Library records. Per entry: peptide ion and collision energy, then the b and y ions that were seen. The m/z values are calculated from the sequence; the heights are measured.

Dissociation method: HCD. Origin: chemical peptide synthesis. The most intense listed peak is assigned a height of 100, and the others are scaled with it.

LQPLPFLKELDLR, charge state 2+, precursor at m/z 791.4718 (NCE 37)
175.12	11	y1
242.15	54	b2
288.20	100	y2
339.20	10	b3
403.23	4	y3
443.77	1	y7++
452.29	1	b4
516.31	8	y4
517.31	5	y8++
565.83	35	y9++
622.37	3	y10++
645.36	13	y5
670.90	4	y11++
773.45	20	y6
886.54	18	y7
1033.60	12	y8
1130.66	81	y9
1243.74	7	y10
1340.79	56	y11

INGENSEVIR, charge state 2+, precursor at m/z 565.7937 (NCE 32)
175.12	22	y1
228.13	25	b2
285.16	9	b3
288.20	14	y2
359.20	2	y6++
387.27	12	y3
414.20	2	b4
452.23	1	y8++
509.25	6	y9++
516.31	18	y4
603.35	26	y5
717.39	56	y6
846.43	15	y7
903.45	100	y8
1017.50	52	y9

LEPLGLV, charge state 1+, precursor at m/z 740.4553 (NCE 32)
118.09	2	y1
231.17	3	y2
243.13	18	b2
288.19	5	y3
340.19	11	b3
401.28	5	y4
453.27	3	b4
498.33	100	y5
510.29	15	b5
623.38	13	b6
627.37	2	y6

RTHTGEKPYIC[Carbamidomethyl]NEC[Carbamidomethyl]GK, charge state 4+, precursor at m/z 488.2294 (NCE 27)
147.11	11	y1
198.11	26	b3++
204.13	15	y2
248.63	22	b4++
258.16	7	b2
277.15	7	b5++
341.67	4	b6++
357.52	15	b9+++
364.16	30	y3
384.14	26	y6++
395.21	78	b3
405.71	7	b7++
440.69	7	y7++
448.56	15	b11+++
454.24	4	b8++
486.57	7	b12+++
493.21	30	y4
519.23	11	y13+++
529.58	11	b13+++
535.77	41	b9++
564.92	4	y14+++
570.74	7	y9++
592.31	30	b10++
607.25	74	y5
634.79	7	y10++
672.33	15	b11++
682.33	11	b6
699.31	4	y11++
727.82	41	y12++
729.35	7	b12++
767.28	100	y6
778.35	33	y13++
793.87	7	b13++
810.42	4	b7
880.37	15	y7
1140.48	15	y9

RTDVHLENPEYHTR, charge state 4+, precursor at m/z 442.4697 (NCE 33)
175.12	13	y1
207.12	13	y3++
258.16	2	b2
276.17	22	y2
288.65	12	y4++
305.16	33	b5++
361.70	11	b6++
373.18	61	b3
401.70	16	y6++
413.23	40	y3
426.22	30	b7++
432.54	6	y10+++
458.72	4	y7++
465.57	3	y11+++
472.25	35	b4
483.24	100	b8++
523.24	2	y8++
531.77	7	b9++
576.29	57	y4
579.78	3	y9++
596.29	6	b10++
609.31	23	b5
705.33	10	y5
722.39	3	b6
802.38	15	y6
851.44	3	b7
916.43	4	y7
965.48	5	b8
1045.47	2	y8

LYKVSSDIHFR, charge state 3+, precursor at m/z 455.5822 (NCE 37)
175.12	31	y1
230.13	47	y3++
277.15	4	b2
286.67	16	y4++
322.19	47	y2
344.18	5	y5++
387.70	11	y6++
405.25	1	b3
431.21	16	y7++
459.25	60	y3
480.75	5	y8++
504.32	7	b4
544.80	6	y9++
572.33	61	y4
687.36	17	y5
774.39	28	y6
793.41	2	b7
861.42	100	y7
960.49	47	y8

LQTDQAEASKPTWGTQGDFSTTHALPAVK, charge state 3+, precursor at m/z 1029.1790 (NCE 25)
242.15	67	b2
414.27	100	y4
1007.51	67	y19++
1336.63	33	b25++

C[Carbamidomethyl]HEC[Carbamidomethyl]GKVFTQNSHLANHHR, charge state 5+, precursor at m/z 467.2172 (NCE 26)
156.59	38	y2++
175.12	100	y1
225.12	25	y3++
295.49	25	y7+++
298.10	62	b2
312.18	100	y2
324.50	25	y8+++
374.20	50	y6++
386.65	38	b6++
427.14	12	b3
436.18	38	b7++
438.89	38	y11+++
442.73	100	y7++
449.24	50	y3
486.25	62	y8++
487.91	75	y12+++
543.27	100	y9++
560.24	25	b9++
607.30	62	y10++
624.27	25	b10++
628.61	38	b16+++
634.32	62	y5
644.19	38	b5
657.82	100	y11++
681.29	25	b11++
731.36	38	y12++
747.40	25	y6
772.29	25	b6

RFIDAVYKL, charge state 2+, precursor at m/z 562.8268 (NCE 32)
132.10	2	y1
260.20	33	y2
417.26	1	b3
423.26	8	y3
532.29	32	b4
593.37	3	y5
603.32	43	b5
702.39	100	b6
821.48	3	y7
865.46	91	b7
993.55	5	b8

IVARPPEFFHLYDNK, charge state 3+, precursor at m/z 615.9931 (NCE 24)
147.11	9	y1
213.16	11	b2
261.16	49	y2
382.23	2	b7++
395.20	12	y6++
440.30	4	b4
455.76	2	b8++
468.73	4	y7++
529.30	4	b9++
539.25	9	y4
542.27	7	y8++
597.82	26	b10++
652.33	12	y5
654.37	14	b11++
703.84	4	y11++
735.90	5	b12++
763.45	7	b7
781.89	4	y12++
789.39	9	y6
793.41	100	b13++
817.41	39	y13++
850.43	11	b14++
866.94	14	y14++
910.51	5	b8
1057.58	9	b9

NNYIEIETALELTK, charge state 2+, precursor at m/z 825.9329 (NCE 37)
147.11	10	y1
229.09	100	b2
248.16	14	y2
361.24	15	y3
392.16	70	b3
490.29	18	y4
505.24	4	b4
603.37	13	y5
634.28	2	b5
674.41	8	y6
775.46	13	y7
904.50	12	y8
1017.58	10	y9
1146.63	14	y10
1259.71	7	y11
1422.77	2	y12

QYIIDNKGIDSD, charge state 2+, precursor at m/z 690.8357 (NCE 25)
134.04	7	y1
221.08	44	y2
292.13	67	b2
336.10	21	y3
405.21	47	b3
449.19	4	y4
488.73	14	y9++
506.21	5	y5
518.30	7	b4
545.27	5	y10++
580.80	9	b10++
624.32	16	b11++
633.32	4	b5
634.30	19	y6
748.35	40	y7
863.37	91	y8
932.48	7	b8
976.46	100	y9
1045.57	9	b9
1089.54	61	y10
1160.59	5	b10
1252.61	5	y11

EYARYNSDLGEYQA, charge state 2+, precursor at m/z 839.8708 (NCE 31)
218.11	29	y2
293.11	5	b2
364.15	22	b3
381.18	18	y3
520.25	8	b4
556.75	4	b9++
585.26	8	b10++
649.79	5	b11++
680.33	3	y6
683.31	4	b5
797.36	12	b6
884.39	6	b7
999.42	65	b8
1112.50	32	b9
1169.52	25	b10
1298.56	100	b11
1461.63	29	b12

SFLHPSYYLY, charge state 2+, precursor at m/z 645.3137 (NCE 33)
182.08	81	y1
235.11	4	b2
295.17	25	y2
485.25	52	b4
498.23	3	b8++
582.30	2	b5
669.34	8	b6
805.38	4	y6
832.40	48	b7
995.46	100	b8
1108.55	31	b9